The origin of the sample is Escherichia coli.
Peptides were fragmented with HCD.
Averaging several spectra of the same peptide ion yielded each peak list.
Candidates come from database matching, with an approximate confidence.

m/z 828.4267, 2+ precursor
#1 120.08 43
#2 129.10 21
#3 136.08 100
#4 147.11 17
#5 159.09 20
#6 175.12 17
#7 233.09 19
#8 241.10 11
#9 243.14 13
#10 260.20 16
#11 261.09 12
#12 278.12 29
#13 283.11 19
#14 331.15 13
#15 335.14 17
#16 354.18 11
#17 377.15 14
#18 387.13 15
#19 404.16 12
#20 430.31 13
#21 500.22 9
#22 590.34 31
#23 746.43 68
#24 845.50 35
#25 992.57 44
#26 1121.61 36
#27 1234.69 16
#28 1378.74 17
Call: YNGSLEFVGVC[Carbamidomethyl]GLLK
Probability correct: 0.99
PTMs: carbamidomethylation on C11; Chemical formula: C75H118N18O22S; Backbone bonds with an ion: 11 of 14; Source protein: Type I restriction enzyme EcoKI specificity subunit (hsdS, P05719); Species: Escherichia coli
Fragment ions: [(136.08, "imm(Y)"), (746.43, "y7"), (992.57, "y9"), (120.08, "imm(F)"), (1121.61, "y10"), (845.50, "y8"), (590.34, "y5"), (278.12, "b2"), (129.10, "y1-18"), (1378.74, "y13"), (147.11, "y1"), (335.14, "b3"), (260.20, "y2"), (1234.69, "y11"), (430.31, "y4"), (243.14, "internal-LE"), (331.15, "internal-C[Carbamidomethyl]GL"), (261.09, "b2-17"), (404.16, "b4-18")]